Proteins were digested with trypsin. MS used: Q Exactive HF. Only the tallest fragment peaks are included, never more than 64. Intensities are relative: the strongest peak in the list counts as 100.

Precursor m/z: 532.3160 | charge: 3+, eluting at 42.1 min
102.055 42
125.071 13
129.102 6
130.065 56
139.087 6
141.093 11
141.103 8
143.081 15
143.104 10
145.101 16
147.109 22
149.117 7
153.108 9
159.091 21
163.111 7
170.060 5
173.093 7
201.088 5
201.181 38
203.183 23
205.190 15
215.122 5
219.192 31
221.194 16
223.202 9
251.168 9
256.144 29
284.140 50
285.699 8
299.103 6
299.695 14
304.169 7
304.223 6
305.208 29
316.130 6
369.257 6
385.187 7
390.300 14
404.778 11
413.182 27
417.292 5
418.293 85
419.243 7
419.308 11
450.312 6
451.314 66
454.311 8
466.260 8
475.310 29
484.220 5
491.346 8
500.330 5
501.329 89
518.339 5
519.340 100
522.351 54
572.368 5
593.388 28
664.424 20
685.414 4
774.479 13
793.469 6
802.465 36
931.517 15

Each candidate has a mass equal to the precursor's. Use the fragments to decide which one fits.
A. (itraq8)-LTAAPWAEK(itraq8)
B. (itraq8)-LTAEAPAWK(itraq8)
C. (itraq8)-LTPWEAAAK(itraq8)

Answer C: (itraq8)-LTPWEAAAK(itraq8). Matches (b and y ions) = 4 for A, 3 for B and 9 for C.

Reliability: firm
Peak labels: 102.06 is immonium E; 143.08 is int(AA); 159.09 is immonium W; 256.14 is int(PW-CO); 284.14 is int(PW); 305.21 is cleaved tag; 390.30 is a(1); 413.18 is int(PWE); 418.29 is b(1); 451.31 is y(1); 491.35 is a(2); 501.33 is b(2)-H2O; 519.34 is b(2); 522.35 is y(2); 593.39 is y(3); 664.42 is y(4); 774.48 is a(4); 793.47 is y(5); 802.47 is b(4); 931.52 is b(5)